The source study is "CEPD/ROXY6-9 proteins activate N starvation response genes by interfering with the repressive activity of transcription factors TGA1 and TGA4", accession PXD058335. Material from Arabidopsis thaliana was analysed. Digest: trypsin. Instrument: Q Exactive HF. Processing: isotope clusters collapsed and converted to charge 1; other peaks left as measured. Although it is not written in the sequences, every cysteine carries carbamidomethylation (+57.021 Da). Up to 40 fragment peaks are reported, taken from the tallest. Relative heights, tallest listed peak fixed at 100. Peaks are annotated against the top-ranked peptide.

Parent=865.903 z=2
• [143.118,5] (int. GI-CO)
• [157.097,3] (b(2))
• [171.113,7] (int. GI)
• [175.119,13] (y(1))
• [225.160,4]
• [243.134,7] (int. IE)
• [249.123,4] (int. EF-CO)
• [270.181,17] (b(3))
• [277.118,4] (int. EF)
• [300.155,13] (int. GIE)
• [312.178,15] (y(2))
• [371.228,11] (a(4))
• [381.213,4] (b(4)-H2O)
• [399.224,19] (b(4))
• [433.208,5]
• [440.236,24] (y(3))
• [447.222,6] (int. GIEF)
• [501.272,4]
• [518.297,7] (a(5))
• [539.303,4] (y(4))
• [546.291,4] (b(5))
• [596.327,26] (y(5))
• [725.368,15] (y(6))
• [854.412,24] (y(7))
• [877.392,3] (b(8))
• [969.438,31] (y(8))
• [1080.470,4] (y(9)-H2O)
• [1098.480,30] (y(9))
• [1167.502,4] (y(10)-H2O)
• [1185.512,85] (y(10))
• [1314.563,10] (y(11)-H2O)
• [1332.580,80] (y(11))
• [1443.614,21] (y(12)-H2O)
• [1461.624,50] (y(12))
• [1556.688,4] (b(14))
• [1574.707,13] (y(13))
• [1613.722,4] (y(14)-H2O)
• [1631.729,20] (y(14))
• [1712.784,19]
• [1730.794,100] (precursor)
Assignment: VGIEFSEDEEGVQHR
Posterior probability: 99%
Alternatives: none in contention
Modifications: none | Molecular formula: C73H111N21O28 | Calculated mass: 1729.7907 Da | Matched intensity: 95% | Bond coverage: 14 of 14 | Measured neutral mass: 1729.791 Da | Order not shown by the fragments: none